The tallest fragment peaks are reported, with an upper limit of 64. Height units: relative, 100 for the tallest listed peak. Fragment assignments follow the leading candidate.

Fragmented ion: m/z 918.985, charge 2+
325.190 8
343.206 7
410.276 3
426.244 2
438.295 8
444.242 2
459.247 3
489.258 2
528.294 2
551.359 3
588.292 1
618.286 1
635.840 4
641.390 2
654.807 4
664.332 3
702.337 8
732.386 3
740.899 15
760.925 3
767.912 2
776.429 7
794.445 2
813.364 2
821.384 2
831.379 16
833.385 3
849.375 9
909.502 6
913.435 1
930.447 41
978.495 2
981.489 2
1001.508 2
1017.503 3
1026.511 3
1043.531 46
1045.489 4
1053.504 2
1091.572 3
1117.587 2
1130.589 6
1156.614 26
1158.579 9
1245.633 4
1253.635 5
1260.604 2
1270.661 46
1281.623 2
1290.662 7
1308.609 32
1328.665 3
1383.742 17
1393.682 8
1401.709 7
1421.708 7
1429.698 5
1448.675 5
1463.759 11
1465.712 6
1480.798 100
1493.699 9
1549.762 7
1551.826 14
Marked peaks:
| m/z | ion |
|---|---|
| 325.190 | int(PIN) |
| 459.247 | y3 |
| 551.359 | int(PINLI) |
| 588.292 | y4 |
| 635.840 | y10++ |
| 664.332 | b7-NH3 |
| 702.337 | y5 |
| 732.386 | y12-NH3++ |
| 740.899 | y12++ |
| 767.912 | y13-NH3++ |
| 776.429 | y13++ |
| 794.445 | b8 |
| 813.364 | y6-H2O |
| 831.379 | y6 |
| 930.447 | y7 |
| 1026.511 | y8-NH3 |
| 1043.531 | y8 |
| 1156.614 | y9 |
| 1253.635 | y10-NH3 |
| 1270.661 | y10 |
| 1383.742 | y11 |
| 1463.759 | y12-NH3 |
| 1480.798 | y12 |
| 1551.826 | y13 |
Leading candidate: EGVAPINLIVENEFHR
ID confidence: secure, 99%
Not ruled out: n/a
PTMs: none
Bonds covered: 11 of 15
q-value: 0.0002
Measured neutral mass: 1835.955 Da
Stretches of unproven order: E1-V3, F14-R16

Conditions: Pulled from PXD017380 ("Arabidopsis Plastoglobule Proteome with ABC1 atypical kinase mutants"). The sample was sourced from Arabidopsis thaliana. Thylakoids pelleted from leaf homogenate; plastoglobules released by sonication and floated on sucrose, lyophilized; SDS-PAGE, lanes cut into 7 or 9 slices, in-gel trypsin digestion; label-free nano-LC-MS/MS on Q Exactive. Sample conditions: strain: Col-0; time: 2.5 weeks growth; medium: soil, 16 hour photoperiod. Cleavage enzyme: trypsin. Run on Q Exactive.